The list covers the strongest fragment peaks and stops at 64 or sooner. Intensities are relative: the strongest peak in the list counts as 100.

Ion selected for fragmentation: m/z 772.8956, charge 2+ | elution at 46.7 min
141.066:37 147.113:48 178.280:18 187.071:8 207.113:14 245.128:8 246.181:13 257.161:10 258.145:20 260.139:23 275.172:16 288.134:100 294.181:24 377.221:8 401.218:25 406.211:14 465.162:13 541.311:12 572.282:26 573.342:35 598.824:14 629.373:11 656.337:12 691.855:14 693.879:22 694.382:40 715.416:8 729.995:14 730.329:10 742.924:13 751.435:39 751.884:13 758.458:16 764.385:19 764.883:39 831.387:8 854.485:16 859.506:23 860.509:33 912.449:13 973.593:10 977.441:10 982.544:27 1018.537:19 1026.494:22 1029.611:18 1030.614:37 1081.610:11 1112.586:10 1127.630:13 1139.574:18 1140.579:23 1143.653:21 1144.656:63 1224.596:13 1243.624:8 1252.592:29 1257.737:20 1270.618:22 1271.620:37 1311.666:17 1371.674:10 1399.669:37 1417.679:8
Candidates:
#1 (carb)-DNGLRAIENLMQK: 85%
Modified residues: carbamylation on the N-terminus; Formula: C63H109N21O22S; Explained intensity: 18%; Neutral mass: 1543.777 Da
Peaks accounted for: 147.11 (y1); 257.16 (y2-H2O); 258.15 (y2-NH3); 275.17 (y2); 406.21 (y3); 693.88 (y12(2+)); 764.39 (precursor-NH3(2+)); 912.45 (b8); 1026.49 (b9); 1139.57 (b10); 1140.58 (b10 M+1); 1270.62 (b11)

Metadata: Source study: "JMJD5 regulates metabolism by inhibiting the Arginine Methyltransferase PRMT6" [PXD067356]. Organisms in this study: Homo sapiens and Mus musculus. Sample details: genotype: JMJD5 catalytically dead mutant. Digestion enzyme: trypsin. Fragmentation was carried out by HCD, with Orbitrap Fusion Lumos as the instrument.